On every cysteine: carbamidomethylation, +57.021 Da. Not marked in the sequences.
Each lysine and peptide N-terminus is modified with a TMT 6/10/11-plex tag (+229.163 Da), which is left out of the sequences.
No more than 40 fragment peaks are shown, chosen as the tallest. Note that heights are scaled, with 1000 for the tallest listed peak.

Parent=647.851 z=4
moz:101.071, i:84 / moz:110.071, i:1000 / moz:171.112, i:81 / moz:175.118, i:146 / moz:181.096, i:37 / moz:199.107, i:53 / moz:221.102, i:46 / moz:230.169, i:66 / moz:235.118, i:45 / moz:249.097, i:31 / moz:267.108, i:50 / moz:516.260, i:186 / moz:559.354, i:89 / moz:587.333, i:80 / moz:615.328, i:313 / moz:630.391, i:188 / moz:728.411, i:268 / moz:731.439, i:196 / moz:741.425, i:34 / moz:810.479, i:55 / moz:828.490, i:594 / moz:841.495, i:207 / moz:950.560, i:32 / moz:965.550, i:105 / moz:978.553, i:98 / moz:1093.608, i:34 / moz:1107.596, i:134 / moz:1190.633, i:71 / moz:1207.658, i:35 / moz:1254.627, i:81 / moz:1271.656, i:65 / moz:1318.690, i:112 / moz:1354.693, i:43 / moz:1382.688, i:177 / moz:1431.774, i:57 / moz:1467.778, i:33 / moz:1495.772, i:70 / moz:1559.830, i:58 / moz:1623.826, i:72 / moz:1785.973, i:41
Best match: DGNVLLHEM[+15.9949]QIQHPTASLIAR, probability 99%
Modified residues: oxidation on M9; Intensity explained: 96%; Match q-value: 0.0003; Taxon: Nematostella vectensis; Measured neutral mass: 2587.375 Da; Order taken from the database: D1-N3, S17-A20
What each peak is:
moz:101.071, i:84, id:imm. Q / moz:110.071, i:1000, id:imm. H / moz:171.112, i:81, id:int. PT-CO / moz:175.118, i:146, id:y(1) / moz:181.096, i:37, id:int. PT-H2O / moz:199.107, i:53, id:int. PT / moz:221.102, i:46, id:unknown / moz:230.169, i:66, id:whole tag / moz:235.118, i:45, id:int. HP / moz:249.097, i:31, id:int. HE-H2O / moz:267.108, i:50, id:int. HE / moz:516.260, i:186, id:b(3) / moz:559.354, i:89, id:y(5) / moz:587.333, i:80, id:a(4) / moz:615.328, i:313, id:b(4) / moz:630.391, i:188, id:y(6) / moz:728.411, i:268, id:b(5) / moz:731.439, i:196, id:y(7) / moz:741.425, i:34, id:unknown / moz:810.479, i:55, id:y(8)-H2O / moz:828.490, i:594, id:y(8) / moz:841.495, i:207, id:b(6) / moz:950.560, i:32, id:a(7) / moz:965.550, i:105, id:y(9) / moz:978.553, i:98, id:b(7) / moz:1093.608, i:34, id:y(10) / moz:1107.596, i:134, id:b(8) / moz:1190.633, i:71, id:b(9)-CH4SO / moz:1207.658, i:35, id:unknown / moz:1254.627, i:81, id:b(9) / moz:1271.656, i:65, id:unknown / moz:1318.690, i:112, id:b(10)-CH4SO / moz:1354.693, i:43, id:a(10) / moz:1382.688, i:177, id:b(10) / moz:1431.774, i:57, id:b(11)-CH4SO / moz:1467.778, i:33, id:a(11) / moz:1495.772, i:70, id:b(11) / moz:1559.830, i:58, id:b(12)-CH4SO / moz:1623.826, i:72, id:b(12) / moz:1785.973, i:41, id:unknown

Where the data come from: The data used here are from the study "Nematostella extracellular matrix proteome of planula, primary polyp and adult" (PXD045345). Sample source (organism): Nematostella vectensis. Sample details: material: decellularized mesoglea (extracellular matrix). Proteins were cut into peptides with trypsin. Instrument: Q Exactive.